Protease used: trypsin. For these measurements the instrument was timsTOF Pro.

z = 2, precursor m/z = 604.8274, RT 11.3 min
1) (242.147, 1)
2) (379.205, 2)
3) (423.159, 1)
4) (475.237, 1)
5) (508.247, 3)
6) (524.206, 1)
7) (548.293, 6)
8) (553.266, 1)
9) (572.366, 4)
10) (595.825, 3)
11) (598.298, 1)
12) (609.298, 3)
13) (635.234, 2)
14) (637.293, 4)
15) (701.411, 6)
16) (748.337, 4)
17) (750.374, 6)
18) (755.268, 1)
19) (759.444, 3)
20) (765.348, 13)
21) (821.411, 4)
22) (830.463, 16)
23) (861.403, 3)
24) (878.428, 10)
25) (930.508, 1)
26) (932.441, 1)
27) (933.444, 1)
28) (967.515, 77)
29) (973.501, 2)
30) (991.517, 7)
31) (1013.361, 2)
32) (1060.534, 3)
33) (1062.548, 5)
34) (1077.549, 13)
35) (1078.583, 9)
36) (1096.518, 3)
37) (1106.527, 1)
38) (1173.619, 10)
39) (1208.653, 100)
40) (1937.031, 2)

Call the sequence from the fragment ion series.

The precursor has m/z 604.8274 and charge 2+, which gives a neutral mass of 1207.640 Da.

y ladder, read from the C-terminal end, beginning with water plus a proton (19.018):
y(n) 572.366: +553.348 = a gap, not read here
y(n) 701.411: +129.045 = E
y(n) 830.463: +129.052 = E
y(n) 967.515: +137.052 = H
From the last y ion to the whole peptide (MH+): 241.13 = possibly L/I + Q

Starting from a proton (1.007), the b series reads from the N-terminus:
b2 242.147: +241.140 = possibly L/I + Q
b3 379.205: +137.058 = H
b4 508.247: +129.042 = E
b5 637.293: +129.046 = E
b6 765.348: +128.055 = Q
b7 878.428: +113.080 = L/I
b8 991.517: +113.089 = L/I
b9 1062.548: +71.031 = A
From the last b ion to the whole peptide (MH+, less water): 128.09 = K

Putting the steps together: [241.140]HEEQLLAK. This is not a full sequence. L is written for L/I.

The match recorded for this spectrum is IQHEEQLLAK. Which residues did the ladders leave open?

- IQ: calculated 241.143, observed 241.140
Total: 1207.656 Da calculated, 1207.640 Da from the precursor.

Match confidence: almost certain
Annotation: 572.366: y5; 701.411: y6; 830.463: y7; 967.515: y8; 548.293: y9^2; 242.147: b2; 379.205: b3; 508.247: b4; 637.293: b5; 765.348: b6; 878.428: b7; 991.517: b8; 1062.548: b9; 1077.549: y9-H2O; 861.403: b7-NH3; 973.501: b8-H2O; 609.298: a5; 595.825: precursor-H2O^2; 1208.653: precursor; 524.206: internal-QHEE